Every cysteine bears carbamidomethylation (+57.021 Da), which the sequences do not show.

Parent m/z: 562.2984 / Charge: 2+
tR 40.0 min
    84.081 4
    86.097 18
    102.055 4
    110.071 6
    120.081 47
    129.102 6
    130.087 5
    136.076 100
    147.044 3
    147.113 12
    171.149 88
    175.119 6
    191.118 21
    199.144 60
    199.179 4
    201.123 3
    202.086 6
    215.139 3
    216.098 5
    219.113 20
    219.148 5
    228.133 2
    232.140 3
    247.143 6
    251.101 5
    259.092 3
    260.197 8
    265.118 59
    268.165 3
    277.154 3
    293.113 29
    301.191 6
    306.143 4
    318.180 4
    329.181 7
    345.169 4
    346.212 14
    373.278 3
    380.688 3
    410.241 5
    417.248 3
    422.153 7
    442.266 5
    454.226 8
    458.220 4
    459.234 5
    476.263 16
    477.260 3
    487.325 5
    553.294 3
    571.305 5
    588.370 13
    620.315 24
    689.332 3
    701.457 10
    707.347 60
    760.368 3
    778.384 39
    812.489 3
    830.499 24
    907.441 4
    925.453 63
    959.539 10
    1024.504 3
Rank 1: VVFASGSPFGR [0.99]
Modifications: none; Formula: C52H78N14O14; Monoisotopic mass: 1122.5822 Da; Precursor mass error: +0.0 ppm; Backbone bonds with an ion: 7 of 10; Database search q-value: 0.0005; Taxon: Psylliodes chrysocephalus; Precursor neutral mass: 1122.582 Da; Residues the ladder does not order: G6-S7, P8-F9
Peaks accounted for:
120.081 immonium F
171.149 a2
175.119 y1
191.118 int. FA-CO
199.144 b2
216.098 int. ASG
219.113 int. FA
219.148 int. VF-CO
232.140 y2
247.143 int. VF
306.143 int. FAS
318.180 int. VFA
345.169 y7-H2O++
346.212 b3
380.688 y8-H2O++
417.248 b4
454.226 y9-H2O++
459.234 y4-NH3
476.263 y4
553.294 prec-H2O++
620.315 y6
689.332 y7-H2O
707.347 y7
760.368 y8-H2O
778.384 y8
907.441 y9-H2O
925.453 y9

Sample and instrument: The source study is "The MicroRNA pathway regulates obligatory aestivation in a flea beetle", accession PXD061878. The sample comes from Psylliodes chrysocephalus. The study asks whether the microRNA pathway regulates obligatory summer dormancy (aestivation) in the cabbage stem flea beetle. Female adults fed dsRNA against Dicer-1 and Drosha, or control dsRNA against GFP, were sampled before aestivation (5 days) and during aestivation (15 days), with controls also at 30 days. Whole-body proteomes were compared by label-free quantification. The sample: material: whole body, adult females (pool of 4). Digestion of the proteins employed trypsin. Instrument: Q Exactive, HCD.